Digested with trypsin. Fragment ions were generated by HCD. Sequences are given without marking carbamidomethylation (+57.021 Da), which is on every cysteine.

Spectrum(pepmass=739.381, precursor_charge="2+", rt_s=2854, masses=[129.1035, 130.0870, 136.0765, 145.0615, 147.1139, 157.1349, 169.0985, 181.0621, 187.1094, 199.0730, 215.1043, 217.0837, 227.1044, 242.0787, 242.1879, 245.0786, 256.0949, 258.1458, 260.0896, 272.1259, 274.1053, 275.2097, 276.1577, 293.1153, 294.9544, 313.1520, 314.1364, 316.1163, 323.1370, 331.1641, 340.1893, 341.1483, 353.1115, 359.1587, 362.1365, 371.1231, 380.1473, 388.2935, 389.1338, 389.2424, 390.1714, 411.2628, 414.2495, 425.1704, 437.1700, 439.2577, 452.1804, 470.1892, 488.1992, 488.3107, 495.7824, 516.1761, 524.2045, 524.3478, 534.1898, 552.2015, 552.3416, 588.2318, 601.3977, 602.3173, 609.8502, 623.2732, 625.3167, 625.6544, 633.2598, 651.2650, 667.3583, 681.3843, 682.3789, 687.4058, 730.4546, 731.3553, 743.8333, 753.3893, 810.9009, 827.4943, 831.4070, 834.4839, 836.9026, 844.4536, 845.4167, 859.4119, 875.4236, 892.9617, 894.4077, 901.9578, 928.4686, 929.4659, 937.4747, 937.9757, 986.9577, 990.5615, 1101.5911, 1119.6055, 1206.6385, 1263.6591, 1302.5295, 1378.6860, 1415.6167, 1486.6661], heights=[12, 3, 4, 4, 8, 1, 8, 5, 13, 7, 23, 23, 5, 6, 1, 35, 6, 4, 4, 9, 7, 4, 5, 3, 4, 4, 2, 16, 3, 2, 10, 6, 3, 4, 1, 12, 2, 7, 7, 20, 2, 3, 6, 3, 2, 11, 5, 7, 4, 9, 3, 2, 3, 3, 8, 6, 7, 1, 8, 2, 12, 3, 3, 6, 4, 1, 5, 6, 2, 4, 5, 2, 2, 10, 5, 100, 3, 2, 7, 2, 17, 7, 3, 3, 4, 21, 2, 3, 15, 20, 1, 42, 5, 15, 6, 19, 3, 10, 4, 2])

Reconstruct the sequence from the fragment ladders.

Given a precursor m/z of 739.381 and a charge of 2+, the neutral mass equals 1476.747 Da.

y series, read from the C-terminus, beginning at water plus a proton (19.018):
y1 147.1139: +128.0961 = K
y2 276.1577: +129.0438 = E
y3 389.2424: +113.0847 = L/I
y4 488.3107: +99.0683 = V
y5 601.3977: +113.0870 = L/I
y7 827.4943: +226.0966 = a gap that may be E + P (this step gives no order)
y8 990.5615: +163.0672 = Y
y9 1119.6055: +129.0440 = E
y10 1206.6385: +87.0330 = S
y11 1263.6591: +57.0206 = G
y12 1378.6860: +115.0269 = D
Between the last y ion and the whole peptide (MH+): 99.07 = V

The b ions, taken from the N-terminus, build up from a proton (1.007):
b2 215.1043: +214.0970 = a gap that may be D + V (this step gives no order)
b3 272.1259: +57.0216 = G
b4 359.1587: +87.0328 = S
b5 488.1992: +129.0405 = E
b6 651.2650: +163.0658 = Y

These steps get as far as VDGSEY[226.0966]LVLEK, leaving the gaps open. Leu and Ile weigh the same, so both are written L.

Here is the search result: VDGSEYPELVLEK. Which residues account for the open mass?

226.0966 = PE (calculated 226.095)
The whole peptide comes to 1476.735 Da, against 1476.747 measured.

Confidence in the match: 0.99
Fragment ions: 147.1139 y1, 276.1577 y2, 389.2424 y3, 488.3107 y4, 601.3977 y5, 827.4943 y7, 414.2495 y7^2, 990.5615 y8, 495.7824 y8^2, 1119.6055 y9, 1206.6385 y10, 1263.6591 y11, 1378.6860 y12, 215.1043 b2, 272.1259 b3, 359.1587 b4, 488.1992 b5, 651.2650 b6, 129.1035 y1-18, 130.0870 y1-17, 258.1458 y2-18, 1101.5911 y9-18, 341.1483 b4-18, 470.1892 b5-18, 633.2598 b6-18, 187.1094 a2, 331.1641 a4, 623.2732 a6, 145.0615 internal GS, 199.0730 internal SE-18, 217.0837 internal SE, 227.1044 internal PE, 242.0787 internal DGS-18, 256.0949 internal GSE-18, 260.0896 internal DGS, 274.1053 internal GSE, 293.1153 internal EY, 340.1893 internal PEL, 362.1365 internal SEY-18, 380.1473 internal SEY, 389.1338 internal DGSE, 390.1714 internal EYP, 437.1700 internal GSEY, 439.2577 internal PELV, 552.3416 internal PELVL, 681.3843 internal PELVLE, 136.0765 imm. Y